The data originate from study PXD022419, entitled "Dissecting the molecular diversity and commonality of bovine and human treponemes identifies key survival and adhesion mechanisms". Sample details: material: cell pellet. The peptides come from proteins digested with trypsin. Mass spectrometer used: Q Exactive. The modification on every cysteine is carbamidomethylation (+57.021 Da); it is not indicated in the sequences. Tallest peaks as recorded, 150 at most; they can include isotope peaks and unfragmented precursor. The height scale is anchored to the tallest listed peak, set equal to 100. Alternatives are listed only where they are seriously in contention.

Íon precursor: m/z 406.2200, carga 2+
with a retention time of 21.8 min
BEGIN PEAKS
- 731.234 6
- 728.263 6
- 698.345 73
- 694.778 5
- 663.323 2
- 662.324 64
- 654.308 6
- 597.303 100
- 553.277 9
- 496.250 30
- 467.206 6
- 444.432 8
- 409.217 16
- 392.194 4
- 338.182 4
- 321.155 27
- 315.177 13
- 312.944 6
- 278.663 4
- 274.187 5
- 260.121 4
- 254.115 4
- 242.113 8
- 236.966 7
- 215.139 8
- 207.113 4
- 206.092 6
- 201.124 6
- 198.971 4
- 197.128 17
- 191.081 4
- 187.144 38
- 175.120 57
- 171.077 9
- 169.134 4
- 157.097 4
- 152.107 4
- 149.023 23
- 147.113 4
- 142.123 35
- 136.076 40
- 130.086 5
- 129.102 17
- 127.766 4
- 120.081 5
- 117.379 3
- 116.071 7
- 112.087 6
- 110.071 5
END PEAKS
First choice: ITTSAYR
Match probability: 0.99
Modified residues: none; Elemental formula: C35H58N10O12; Calculated mass: 810.4236 Da; Mass error: +2.3 ppm; Matched intensity: 57%; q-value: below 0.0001; Measured neutral mass: 810.425 Da; Stretches of unproven order: none
Peaks accounted for:
ion	m/z
imm R-NH3	112.087
imm Y	136.076
y1	175.120
a2	187.144
b2-H2O	197.128
b2	215.139
y2-NH3	321.155
y2	338.182
y3-NH3	392.194
y3	409.217
y4	496.250
y5	597.303
y6	698.345